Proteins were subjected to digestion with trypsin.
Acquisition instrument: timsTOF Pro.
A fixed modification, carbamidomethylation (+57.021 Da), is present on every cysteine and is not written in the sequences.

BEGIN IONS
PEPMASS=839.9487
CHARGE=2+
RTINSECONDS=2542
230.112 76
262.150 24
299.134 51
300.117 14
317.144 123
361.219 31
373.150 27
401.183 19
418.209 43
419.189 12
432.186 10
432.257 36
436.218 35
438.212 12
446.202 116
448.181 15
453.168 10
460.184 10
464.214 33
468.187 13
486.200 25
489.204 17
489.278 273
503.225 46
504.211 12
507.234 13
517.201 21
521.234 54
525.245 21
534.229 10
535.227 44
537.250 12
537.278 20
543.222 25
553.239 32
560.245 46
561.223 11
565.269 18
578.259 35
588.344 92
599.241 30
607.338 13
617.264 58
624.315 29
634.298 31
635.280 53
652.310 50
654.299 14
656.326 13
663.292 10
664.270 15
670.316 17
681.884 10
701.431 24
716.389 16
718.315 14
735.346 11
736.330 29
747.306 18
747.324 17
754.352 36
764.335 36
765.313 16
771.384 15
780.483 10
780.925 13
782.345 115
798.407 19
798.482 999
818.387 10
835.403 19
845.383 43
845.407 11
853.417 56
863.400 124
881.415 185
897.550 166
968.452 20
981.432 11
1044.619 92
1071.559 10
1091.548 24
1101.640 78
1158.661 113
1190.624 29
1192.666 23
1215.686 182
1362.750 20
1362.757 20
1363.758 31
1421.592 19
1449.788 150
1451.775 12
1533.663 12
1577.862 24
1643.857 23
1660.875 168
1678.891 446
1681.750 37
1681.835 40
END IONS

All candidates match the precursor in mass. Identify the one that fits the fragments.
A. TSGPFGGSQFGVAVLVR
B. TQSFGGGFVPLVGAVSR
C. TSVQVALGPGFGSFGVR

Candidate B.

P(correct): 99%
Peak labels:
262.150,y2
361.219,y3
432.257,y4
489.278,y5
588.344,y6
701.431,y7
798.482,y8
897.550,y9
1044.619,y10
1101.640,y11
1158.661,y12
1215.686,y13
1362.750,y14
681.884,y14^2
1449.788,y15
230.112,b2
317.144,b3
464.214,b4
521.234,b5
578.259,b6
635.280,b7
782.345,b8
881.415,b9
1091.548,b11
1190.624,b12
716.389,y15-18^2
299.134,b3-18
300.117,b3-17
446.202,b4-18
503.225,b5-18
504.211,b5-17
560.245,b6-18
561.223,b6-17
617.264,b7-18
764.335,b8-18
765.313,b8-17
863.400,b9-18
436.218,a4
754.352,a8
853.417,a9
1678.891,precursor
1363.758,y14 13C